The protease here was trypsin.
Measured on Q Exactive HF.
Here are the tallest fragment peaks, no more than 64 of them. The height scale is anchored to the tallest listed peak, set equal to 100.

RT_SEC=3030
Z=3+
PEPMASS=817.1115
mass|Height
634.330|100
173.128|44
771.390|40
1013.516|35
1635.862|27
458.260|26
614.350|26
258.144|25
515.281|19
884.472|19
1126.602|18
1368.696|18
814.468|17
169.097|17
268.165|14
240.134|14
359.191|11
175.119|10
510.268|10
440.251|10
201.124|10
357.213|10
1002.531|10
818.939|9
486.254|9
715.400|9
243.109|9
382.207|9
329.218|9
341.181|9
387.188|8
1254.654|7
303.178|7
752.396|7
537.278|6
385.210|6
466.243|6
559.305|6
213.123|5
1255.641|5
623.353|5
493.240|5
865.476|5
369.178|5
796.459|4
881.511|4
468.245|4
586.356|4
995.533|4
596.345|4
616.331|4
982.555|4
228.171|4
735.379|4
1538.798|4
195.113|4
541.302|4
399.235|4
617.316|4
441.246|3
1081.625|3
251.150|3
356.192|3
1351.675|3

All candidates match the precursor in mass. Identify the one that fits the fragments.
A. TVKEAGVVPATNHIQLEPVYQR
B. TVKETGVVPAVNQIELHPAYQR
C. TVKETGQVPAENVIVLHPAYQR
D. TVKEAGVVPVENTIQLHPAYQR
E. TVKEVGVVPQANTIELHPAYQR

B, peptide TVKETGVVPAVNQIELHPAYQR.

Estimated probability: 0.99
Peak labels:
175.119 → y1
303.178 → y2
466.243 → y3
537.278 → y4
634.330 → y5
771.390 → y6
884.472 → y7
1013.516 → y8
1126.602 → y9
1254.654 → y10
1368.696 → y11
1538.798 → y13
1635.862 → y14
201.124 → b2
329.218 → b3
458.260 → b4
559.305 → b5
616.331 → b6
715.400 → b7
814.468 → b8
982.555 → b10
1081.625 → b11
1351.675 → y11-NH3
440.251 → b4-H2O
541.302 → b5-H2O
796.459 → b8-H2O
173.128 → a2
169.097 → internal PA
228.171 → internal VK
240.134 → internal KE-H2O
243.109 → internal NQ
251.150 → internal LH
258.144 → internal KE
268.165 → internal VPA
341.181 → internal KET-H2O
356.192 → internal NQI
357.213 → internal VKE
359.191 → internal KET
382.207 → internal PAVN
387.188 → internal ETGV
510.268 → internal PAVNQ
623.353 → internal PAVNQI